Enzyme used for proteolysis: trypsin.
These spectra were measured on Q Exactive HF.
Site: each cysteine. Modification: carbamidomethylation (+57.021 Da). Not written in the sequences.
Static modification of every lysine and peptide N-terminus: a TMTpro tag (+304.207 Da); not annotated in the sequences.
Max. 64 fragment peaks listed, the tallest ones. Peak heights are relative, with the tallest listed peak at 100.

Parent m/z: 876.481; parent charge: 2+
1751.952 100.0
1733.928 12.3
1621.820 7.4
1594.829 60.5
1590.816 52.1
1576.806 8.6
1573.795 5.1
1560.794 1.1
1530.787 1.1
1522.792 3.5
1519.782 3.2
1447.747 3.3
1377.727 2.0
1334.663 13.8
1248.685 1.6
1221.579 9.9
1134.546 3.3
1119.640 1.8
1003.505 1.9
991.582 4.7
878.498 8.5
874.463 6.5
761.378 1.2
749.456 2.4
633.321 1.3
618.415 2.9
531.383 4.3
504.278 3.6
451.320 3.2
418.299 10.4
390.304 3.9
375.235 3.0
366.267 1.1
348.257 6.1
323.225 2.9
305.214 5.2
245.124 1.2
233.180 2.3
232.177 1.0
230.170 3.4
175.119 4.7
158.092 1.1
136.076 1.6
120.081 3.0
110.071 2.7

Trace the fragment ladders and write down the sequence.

In neutral form, the 2+ precursor at m/z 876.481 has a mass of 1750.947 Da.

The y-ion series, read from the C-terminus, with a start of 19.018 (water plus a proton):
y1 175.119: +156.101 = R
y3 375.235: +200.116 = a gap consistent with L/I + S, or T + V
y4 504.278: +129.043 = E
y5 633.321: +129.043 = E
y6 761.378: +128.057 = Q
y7 874.463: +113.085 = L/I
y8 1003.505: +129.042 = E
y9 1134.546: +131.041 = M
y10 1221.579: +87.033 = S
y11 1334.663: +113.084 = L/I
From the last y ion to the intact peptide (MH+): 417.29 = L/I with the terminal +304.21

The b-ion series, read from the N-terminus, with a start of 1.007 (one proton):
b1 418.299: +417.292 = L/I with the terminal +304.21
b2 531.383: +113.084 = L/I
b3 618.415: +87.032 = S
b4 749.456: +131.041 = M
b5 878.498: +129.042 = E
b6 991.582: +113.084 = L/I
b7 1119.640: +128.058 = Q
b8 1248.685: +129.045 = E
b9 1377.727: +129.042 = E
Going from the last b ion to the whole peptide (MH+ minus water): 356.22 = residues not identified by this step

Reading, N- to C-terminus: LLSMELQEE{200.116}R (unresolved stretches are given as masses). Leu and Ile weigh the same, so both are written L.

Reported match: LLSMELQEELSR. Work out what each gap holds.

LS weighs 200.116, for the gap of 200.116.
Whole peptide: calculated 1750.946 Da, measured 1750.947.

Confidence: high
Fragment ions: 158.092 -> y1-NH3 | 175.119 -> y1 | 245.124 -> y2-NH3 | 305.214 -> intact tag | 375.235 -> y3 | 390.304 -> a1 | 418.299 -> b1 | 504.278 -> y4 | 531.383 -> b2 | 618.415 -> b3 | 633.321 -> y5 | 749.456 -> b4 | 761.378 -> y6 | 874.463 -> y7 | 878.498 -> b5 | 991.582 -> b6 | 1003.505 -> y8 | 1119.640 -> b7 | 1134.546 -> y9 | 1221.579 -> y10 | 1248.685 -> b8 | 1334.663 -> y11 | 1377.727 -> b9 | 1751.952 -> p